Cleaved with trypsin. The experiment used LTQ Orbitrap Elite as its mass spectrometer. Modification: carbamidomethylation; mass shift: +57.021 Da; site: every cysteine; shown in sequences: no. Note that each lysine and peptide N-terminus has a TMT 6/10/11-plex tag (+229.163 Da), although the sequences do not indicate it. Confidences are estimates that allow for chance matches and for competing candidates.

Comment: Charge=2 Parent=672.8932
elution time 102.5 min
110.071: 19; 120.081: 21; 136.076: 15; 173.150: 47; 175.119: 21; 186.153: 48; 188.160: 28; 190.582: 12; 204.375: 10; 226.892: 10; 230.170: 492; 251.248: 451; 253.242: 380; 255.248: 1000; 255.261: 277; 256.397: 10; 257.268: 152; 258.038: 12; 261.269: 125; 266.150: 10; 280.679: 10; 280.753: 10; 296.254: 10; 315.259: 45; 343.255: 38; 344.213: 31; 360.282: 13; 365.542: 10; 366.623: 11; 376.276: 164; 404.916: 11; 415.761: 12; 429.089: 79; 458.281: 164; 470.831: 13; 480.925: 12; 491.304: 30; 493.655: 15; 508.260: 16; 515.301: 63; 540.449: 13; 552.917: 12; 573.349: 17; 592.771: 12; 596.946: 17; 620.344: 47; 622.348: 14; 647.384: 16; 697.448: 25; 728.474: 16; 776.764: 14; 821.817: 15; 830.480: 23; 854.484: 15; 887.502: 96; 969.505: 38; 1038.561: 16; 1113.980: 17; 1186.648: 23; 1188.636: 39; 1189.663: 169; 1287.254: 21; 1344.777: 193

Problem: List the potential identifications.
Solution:
1. LDGPLEDK	near certain

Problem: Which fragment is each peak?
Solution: y(1) = 376.276, y(2) = 491.304, y(3) = 620.344, y(5) = 830.480, y(6) = 887.502, b(1) = 343.255, b(2) = 458.281, b(3) = 515.301, b(6) = 854.484, b(7) = 969.505, a(1) = 315.259, p = 1344.777, cleaved tag = 230.170

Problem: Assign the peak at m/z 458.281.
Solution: The signal at m/z 458.281 is annotated b(2): the first 2 residues (LD), charge 1+.

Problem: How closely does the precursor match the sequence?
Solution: The m/z calculates to 672.8924, so the error is +1.2 ppm.